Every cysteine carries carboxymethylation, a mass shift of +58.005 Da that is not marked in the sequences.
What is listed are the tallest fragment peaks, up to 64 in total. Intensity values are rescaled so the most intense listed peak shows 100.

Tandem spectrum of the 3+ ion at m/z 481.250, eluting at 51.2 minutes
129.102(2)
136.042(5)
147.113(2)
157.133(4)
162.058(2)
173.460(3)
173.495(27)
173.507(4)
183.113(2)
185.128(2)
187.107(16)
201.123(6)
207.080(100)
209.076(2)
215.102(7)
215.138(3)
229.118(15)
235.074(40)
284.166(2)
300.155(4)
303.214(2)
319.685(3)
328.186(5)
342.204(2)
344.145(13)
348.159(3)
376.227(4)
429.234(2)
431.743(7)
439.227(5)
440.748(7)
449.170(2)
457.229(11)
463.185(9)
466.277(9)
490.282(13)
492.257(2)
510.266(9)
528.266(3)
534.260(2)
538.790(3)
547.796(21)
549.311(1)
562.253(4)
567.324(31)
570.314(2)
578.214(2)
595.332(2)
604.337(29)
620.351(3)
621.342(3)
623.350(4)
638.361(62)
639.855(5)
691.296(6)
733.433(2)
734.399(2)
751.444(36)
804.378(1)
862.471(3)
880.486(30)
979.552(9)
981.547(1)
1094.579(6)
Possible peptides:
- M[Dioxidation]ALDVEIATYRK (good)
Backbone bonds with an ion: 11 of 11
Assignments: y1 147.113, y2 303.214, y3 466.277, y4 567.324, y4^2 284.166, y5 638.361, y5^2 319.685, y6 751.444, y6^2 376.227, y7 880.486, y7^2 440.748, y8 979.552, y8^2 490.282, y9 1094.579, y9^2 547.796, y10^2 604.337, y11^2 639.855, b2 235.074, b3 348.159, b4 463.185, b5 562.253, b6 691.296, b7 804.378, y1-18 129.102, y4-18 549.311, y5-18 620.351, y6-18 733.433, y7-18 862.471, y7-18^2 431.743, y9-18^2 538.790, y10-18^2 595.332, a1 136.042, a2 207.080, a5 534.260, int. AL-28 157.133, int. AL 185.128, int. DV-28 187.107, int. LD-28 201.123, int. DV 215.102, int. LD 229.118, int. ALD 300.155, int. LDV 328.186, int. VEI 342.204, int. DVE 344.145, int. LDVE 457.229, int. ATYR 492.257

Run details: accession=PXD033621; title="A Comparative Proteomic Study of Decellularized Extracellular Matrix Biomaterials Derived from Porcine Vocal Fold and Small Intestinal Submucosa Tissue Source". Taxon: Sus scrofa. Sample details: material: small intestinal submucosa; treatment: decellularized (commercial). Cleavage enzyme: trypsin. Instrument used: Orbitrap Fusion.